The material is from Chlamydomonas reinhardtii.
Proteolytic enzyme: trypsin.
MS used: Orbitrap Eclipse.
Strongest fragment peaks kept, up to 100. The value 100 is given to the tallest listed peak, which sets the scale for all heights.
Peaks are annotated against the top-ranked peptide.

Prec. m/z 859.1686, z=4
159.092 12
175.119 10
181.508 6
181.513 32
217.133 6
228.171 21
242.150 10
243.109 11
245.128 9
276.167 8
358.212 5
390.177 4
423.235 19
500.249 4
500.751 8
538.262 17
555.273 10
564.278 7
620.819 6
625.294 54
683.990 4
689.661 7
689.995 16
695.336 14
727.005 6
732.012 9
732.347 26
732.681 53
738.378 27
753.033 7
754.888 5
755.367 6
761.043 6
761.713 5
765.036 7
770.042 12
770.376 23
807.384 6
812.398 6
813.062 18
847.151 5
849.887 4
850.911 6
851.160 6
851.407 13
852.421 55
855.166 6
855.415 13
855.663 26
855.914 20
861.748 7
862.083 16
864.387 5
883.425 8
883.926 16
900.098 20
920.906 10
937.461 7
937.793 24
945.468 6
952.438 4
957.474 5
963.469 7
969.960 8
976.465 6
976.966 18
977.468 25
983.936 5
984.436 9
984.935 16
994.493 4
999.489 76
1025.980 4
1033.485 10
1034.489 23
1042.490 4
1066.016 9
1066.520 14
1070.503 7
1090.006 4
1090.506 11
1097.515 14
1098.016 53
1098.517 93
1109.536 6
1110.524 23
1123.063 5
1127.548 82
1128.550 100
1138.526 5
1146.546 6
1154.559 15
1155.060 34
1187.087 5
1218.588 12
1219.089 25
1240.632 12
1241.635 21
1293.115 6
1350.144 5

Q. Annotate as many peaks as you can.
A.
159.09: imm W
175.12: y1+
228.17: b2+
276.17: y2+
358.21: int(PFI)
390.18: int(QFN)
423.24: y3+
500.25: y8++
538.26: y4+
555.27: y9-H2O++
564.28: y9++
620.82: y10++
625.29: y5+
732.01: b18+++
738.38: y6+
812.40: b20+++
852.42: y7+
883.43: b15++
883.93: b15++ iso1
976.47: b16++
999.49: y8+
1033.49: b17++
1097.52: b18++
1109.54: y9-H2O+
1110.52: y9-NH3+
1127.55: y9+
1128.55: y9+ iso1
1240.63: y10+

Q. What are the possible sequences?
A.
1. VKPFIC(cam)TM(ox)PM(ox)RLDSGWNQIQFNLSDFTR (confidence 99%)

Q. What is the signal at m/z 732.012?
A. The identity of the m/z 732.012 peak is b18+++: the first 18 residues (VKPFICTMPMRLDSGWNQ), charge 3+.